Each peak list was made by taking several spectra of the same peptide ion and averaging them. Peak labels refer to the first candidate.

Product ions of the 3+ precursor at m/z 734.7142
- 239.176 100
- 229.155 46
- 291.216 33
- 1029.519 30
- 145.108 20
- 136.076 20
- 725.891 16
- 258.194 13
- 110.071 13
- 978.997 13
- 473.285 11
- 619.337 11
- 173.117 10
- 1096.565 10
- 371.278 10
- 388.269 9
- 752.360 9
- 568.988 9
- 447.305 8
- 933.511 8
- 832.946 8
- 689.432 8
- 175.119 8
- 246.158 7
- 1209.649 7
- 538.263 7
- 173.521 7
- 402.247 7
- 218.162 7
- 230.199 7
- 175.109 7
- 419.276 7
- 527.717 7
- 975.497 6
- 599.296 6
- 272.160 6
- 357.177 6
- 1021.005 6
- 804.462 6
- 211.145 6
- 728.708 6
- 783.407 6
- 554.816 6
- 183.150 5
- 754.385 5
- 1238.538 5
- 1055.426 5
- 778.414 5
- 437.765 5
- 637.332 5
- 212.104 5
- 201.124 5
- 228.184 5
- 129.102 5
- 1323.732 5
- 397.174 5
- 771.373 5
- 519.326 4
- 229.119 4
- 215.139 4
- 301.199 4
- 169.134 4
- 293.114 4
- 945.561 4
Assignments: 136.076 -> immonium Y | 145.108 -> cleaved tag | 218.162 -> a1 | 246.158 -> b1 | 291.216 -> y1 | 357.177 -> internal NLE | 402.247 -> y2-NH3 | 419.276 -> y2 | 538.263 -> b3 | 637.332 -> b4 | 725.891 -> y10 2+ | 728.708 -> parent-H2O 3+ | 752.360 -> b5 | 771.373 -> b11 2+ | 783.407 -> y11 2+ | 832.946 -> y12 2+ | 978.997 -> y14 2+
Best hit: (+144.10)-TYEVDLERYNNLEQK(+144.10) - 99%
Mods: an iTRAQ 4-plex tag on the N-terminus and an iTRAQ 4-plex tag on K15
Explained intensity: 28%
Bonds covered: 7 of 14

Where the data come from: Biological source: Plasmodium falciparum. The data were collected using HCD fragmentation.